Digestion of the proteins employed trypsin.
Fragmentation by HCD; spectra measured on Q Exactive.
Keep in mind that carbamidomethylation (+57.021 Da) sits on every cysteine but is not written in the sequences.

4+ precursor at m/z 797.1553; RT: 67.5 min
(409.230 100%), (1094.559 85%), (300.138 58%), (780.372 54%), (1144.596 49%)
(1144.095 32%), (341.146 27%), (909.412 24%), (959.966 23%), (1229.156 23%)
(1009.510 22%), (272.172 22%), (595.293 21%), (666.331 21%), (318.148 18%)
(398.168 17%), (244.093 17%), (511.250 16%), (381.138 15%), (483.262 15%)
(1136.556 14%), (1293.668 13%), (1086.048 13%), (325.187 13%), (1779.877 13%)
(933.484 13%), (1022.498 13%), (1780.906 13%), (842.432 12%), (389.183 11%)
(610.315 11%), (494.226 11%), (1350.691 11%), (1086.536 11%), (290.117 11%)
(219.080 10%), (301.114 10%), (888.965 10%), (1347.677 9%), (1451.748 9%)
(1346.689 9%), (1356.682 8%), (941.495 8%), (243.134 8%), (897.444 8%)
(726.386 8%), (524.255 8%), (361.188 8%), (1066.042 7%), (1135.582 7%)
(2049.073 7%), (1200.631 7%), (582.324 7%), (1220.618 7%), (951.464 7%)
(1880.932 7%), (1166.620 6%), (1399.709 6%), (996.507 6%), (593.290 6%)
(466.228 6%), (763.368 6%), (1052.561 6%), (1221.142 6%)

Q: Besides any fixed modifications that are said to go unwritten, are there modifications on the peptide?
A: Negative.

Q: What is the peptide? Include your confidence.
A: VSMAPNEGLVGLVGTREEPLNLENAADHPR
Probability: 99%

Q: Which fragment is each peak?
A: int SM at 219.080, int LE at 243.134, int NE at 244.093, y2 at 272.172, int SMA at 290.117, b3-H2O at 300.138, int NEG at 301.114, b3 at 318.148, int PLN at 325.187, int PNE at 341.146, a4 at 361.188, b4 at 389.183, int PNEG at 398.168, y3 at 409.230, int PNEGL at 511.250, y4 at 524.255, y5 at 595.293, int PNEGLV at 610.315, y6 at 666.331, y7 at 780.372, y8 at 909.412, y17-NH3++ at 951.464, y17++ at 959.966, y18++ at 1009.510, y9 at 1022.498, y19++ at 1066.042, y20-NH3++ at 1086.048, y20++ at 1094.559, y21-NH3++ at 1135.582, y10 at 1136.556, y21++ at 1144.095, y21++ M+1 at 1144.596, y22++ at 1200.631, y23-NH3++ at 1220.618, y23++ at 1229.156, y24++ at 1293.668, y12 at 1346.689, y25++ at 1350.691

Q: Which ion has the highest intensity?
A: That peak, m/z 409.230, is y3: the last 3 residues (HPR), charge 1+.

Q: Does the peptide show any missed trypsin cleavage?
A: 1, C-terminal to R16.

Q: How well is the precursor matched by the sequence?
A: Using the theoretical m/z of 797.1557, one obtains an error of -0.4 ppm.

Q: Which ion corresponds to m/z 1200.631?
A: m/z: 1200.631 | Ion: y22++ | Description: the last 22 residues (LVGLVGTREEPLNLENAADHPR), charge 2+